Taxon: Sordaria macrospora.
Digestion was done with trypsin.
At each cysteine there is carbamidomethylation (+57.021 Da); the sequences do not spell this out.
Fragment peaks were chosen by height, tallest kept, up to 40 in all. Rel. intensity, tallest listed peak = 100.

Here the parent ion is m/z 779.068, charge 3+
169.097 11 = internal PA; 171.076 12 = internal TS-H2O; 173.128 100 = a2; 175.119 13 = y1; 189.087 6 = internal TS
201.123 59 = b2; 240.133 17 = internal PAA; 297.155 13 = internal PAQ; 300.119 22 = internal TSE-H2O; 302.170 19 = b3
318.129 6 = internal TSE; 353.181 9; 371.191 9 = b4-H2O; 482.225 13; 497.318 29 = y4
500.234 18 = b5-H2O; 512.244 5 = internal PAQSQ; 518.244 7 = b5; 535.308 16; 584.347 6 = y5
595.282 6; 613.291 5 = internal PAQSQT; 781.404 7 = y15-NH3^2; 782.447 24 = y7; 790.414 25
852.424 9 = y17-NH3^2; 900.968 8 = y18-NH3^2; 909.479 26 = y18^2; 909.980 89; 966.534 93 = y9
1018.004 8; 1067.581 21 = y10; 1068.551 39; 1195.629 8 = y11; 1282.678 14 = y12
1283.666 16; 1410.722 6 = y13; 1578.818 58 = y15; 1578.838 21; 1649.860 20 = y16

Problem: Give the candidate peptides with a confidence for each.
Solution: TVTSEPAAPAQSQTPSPTSPPKR, probability 0.99

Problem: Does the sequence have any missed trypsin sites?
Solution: The sequence shows 1: after K22.

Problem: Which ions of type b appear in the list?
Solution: b2, b3 and b5.